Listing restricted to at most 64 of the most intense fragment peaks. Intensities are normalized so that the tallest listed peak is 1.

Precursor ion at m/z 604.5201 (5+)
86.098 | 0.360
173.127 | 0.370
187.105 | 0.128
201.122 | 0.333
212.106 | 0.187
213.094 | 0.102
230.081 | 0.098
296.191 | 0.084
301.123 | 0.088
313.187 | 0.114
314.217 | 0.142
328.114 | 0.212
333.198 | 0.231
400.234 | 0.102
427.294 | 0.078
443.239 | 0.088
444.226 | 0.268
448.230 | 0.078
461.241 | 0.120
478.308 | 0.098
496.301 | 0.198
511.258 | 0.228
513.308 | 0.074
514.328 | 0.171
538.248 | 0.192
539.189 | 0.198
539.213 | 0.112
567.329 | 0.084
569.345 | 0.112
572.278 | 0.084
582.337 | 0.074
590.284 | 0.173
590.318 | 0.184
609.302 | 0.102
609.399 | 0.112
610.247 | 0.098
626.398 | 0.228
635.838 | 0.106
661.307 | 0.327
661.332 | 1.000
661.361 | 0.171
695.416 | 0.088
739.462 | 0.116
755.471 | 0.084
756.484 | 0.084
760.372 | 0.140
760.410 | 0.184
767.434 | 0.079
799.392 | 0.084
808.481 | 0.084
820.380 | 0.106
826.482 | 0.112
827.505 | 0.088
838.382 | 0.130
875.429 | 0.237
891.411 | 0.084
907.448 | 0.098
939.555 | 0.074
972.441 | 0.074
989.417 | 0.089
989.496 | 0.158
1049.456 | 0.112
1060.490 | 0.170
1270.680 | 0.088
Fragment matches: imm(L/I) 86.10; a2 173.13; b2 201.12; int(PN) 212.11; int(ND) 230.08; int(IQA) 313.19; int(PDD) 328.11; y2 333.20; b4 427.29; y3-17 444.23; int(PLAND) 511.26; b5 514.33; int(PNPDD) 539.21; y4-18 572.28; y4 590.28; b6-18 609.40; y11^2+ 635.84; y5 661.33; b7 755.47; y6 760.41; y14^2+ 799.39; b8-18 808.48; y7 875.43; y8-17 972.44; y9 1060.49
Candidate peptides:
1) TVLLSIQALLSAPNPDDPLANDVAEQWK - 0.90
Bond coverage: 12 of 27 | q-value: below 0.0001 | Protein: Ubiquitin-conjugating enzyme E2 N (UBE2N, P61088) | Protein's organism: Homo sapiens

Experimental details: Organism: Homo sapiens. The sample: material: induced pluripotent stem cells; strain: 32R1-P32. Enzyme: trypsin. Note that the instrument was TripleTOF 5600.